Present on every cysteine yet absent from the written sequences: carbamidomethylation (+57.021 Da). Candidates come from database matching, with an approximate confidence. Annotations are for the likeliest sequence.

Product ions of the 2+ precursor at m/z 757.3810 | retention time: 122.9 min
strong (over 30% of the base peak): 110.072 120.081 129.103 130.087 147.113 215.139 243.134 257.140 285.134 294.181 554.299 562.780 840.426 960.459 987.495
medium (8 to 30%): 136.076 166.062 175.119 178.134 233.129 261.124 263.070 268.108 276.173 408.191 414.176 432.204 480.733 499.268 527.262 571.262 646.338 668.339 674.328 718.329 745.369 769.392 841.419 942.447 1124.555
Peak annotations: y1 at 147.113 | y2 at 294.181 | y4 at 554.299 | y5 at 668.339 | y6 at 769.392 | y7 at 840.426 | y8 at 987.495 | y9 at 1124.555 | y9^2 at 562.780 | b2 at 243.134 | b4 at 527.262 | b5 at 674.328 | b6 at 745.369 | b8 at 960.459 | b8^2 at 480.733 | y1-H2O at 129.103 | y1-NH3 at 130.087 | y2-H2O at 276.173 | b8-H2O at 942.447 | a2 at 215.139 | a4 at 499.268 | a5 at 646.338 | internal PY-CO at 233.129 | internal FH-CO at 257.140 | internal PY at 261.124 | internal FH at 285.134 | internal PYF at 408.191 | internal EFH at 414.176 | internal FHF at 432.204 | imm. H at 110.072 | imm. F at 120.081 | imm. Y at 136.076
Top hit: IEFHFATNPYFK
Match confidence: 99%
Elemental formula: C75H100N16O18 | Theoretical neutral mass: 1512.7402 Da | Mass error: +4.8 ppm | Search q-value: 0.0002 | Precursor neutral mass: 1512.747 Da | Residues whose order the peaks leave open: I1-E2, P9-Y10

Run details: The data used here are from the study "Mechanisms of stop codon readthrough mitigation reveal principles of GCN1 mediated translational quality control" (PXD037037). Organisms in this study: Caenorhabditis elegans and Homo sapiens. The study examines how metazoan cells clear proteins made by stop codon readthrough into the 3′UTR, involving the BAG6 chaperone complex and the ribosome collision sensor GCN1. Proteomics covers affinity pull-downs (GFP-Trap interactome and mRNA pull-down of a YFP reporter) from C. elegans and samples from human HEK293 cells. The peptides come from proteins digested with trypsin. Instrument used: Q Exactive HF. Fragmentation used: HCD.